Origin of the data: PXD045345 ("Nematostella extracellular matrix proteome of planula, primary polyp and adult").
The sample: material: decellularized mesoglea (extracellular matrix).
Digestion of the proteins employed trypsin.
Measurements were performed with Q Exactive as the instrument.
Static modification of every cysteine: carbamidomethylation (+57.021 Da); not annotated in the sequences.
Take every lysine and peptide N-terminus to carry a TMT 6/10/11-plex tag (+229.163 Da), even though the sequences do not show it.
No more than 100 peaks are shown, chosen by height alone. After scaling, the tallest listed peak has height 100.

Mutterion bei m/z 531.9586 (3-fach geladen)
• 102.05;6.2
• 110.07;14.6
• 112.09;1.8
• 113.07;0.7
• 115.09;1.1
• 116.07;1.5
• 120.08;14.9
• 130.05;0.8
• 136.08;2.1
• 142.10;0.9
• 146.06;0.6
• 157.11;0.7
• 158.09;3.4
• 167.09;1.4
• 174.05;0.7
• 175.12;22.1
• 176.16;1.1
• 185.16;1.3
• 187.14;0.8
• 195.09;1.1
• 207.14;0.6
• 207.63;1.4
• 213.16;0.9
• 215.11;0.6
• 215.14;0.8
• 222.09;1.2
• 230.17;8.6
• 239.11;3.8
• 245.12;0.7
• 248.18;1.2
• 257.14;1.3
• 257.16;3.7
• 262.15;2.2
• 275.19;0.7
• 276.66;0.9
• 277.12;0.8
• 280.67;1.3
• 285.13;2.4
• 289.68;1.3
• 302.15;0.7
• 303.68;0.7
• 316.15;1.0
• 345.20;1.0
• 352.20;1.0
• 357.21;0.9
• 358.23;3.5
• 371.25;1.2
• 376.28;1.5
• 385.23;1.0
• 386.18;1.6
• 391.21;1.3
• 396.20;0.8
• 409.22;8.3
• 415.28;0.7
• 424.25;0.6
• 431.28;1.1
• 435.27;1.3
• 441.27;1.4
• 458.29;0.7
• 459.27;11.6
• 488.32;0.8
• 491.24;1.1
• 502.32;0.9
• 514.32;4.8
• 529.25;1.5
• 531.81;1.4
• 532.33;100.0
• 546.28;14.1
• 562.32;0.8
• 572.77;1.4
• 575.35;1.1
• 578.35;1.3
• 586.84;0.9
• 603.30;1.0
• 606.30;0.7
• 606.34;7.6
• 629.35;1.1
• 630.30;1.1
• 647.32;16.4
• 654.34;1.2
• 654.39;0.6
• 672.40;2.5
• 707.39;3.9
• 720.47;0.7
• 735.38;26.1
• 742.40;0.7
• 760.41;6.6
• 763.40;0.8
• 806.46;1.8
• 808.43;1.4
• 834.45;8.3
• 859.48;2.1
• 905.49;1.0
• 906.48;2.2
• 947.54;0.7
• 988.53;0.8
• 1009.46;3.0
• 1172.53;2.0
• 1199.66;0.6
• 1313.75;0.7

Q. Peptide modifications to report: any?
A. None to report.

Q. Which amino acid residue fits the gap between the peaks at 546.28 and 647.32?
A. The observed gap, 101.04, agrees with the residue mass of threonine (T), 101.05.

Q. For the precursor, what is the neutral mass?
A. 1592.854 Da, calculated as (m/z − 1.00728) × 3.

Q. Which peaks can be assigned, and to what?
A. 175.12 -> y_1 | 262.15 -> y_2 | 409.22 -> y_3 | 546.28 -> y_4 | 647.32 -> y_5 | 760.41 -> y_6 | 859.48 -> y_7 | 358.23 -> b_1 | 459.27 -> b_2 | 606.34 -> b_3 | 735.38 -> b_4 | 834.45 -> b_5 | 947.54 -> b_6 | 157.11 -> y_1-H2O | 158.09 -> y_1-NH3 | 245.12 -> y_2-NH3 | 391.21 -> y_3-H2O | 529.25 -> y_4-NH3 | 630.30 -> y_5-NH3 | 742.40 -> y_6-H2O | 441.27 -> b_2-H2O | 431.28 -> a_2 | 578.35 -> a_3 | 707.39 -> a_4 | 806.46 -> a_5 | 185.16 -> internal-VI-CO | 187.14 -> internal-IT-CO | 213.16 -> internal-VI | 215.14 -> internal-IT | 239.11 -> internal-TH | 257.14 -> internal-HF-CO | 277.12 -> internal-FE | 285.13 -> internal-HF | 352.20 -> internal-ITH | 386.18 -> internal-THF | 102.05 -> imm(E) | 110.07 -> imm(H) | 112.09 -> imm(R-NH3) | 120.08 -> imm(F) | 230.17 -> cleaved tag

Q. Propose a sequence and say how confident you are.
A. QTFEVITHFSR
Probability: 99%

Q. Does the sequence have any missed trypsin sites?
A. Missed cleavages: none.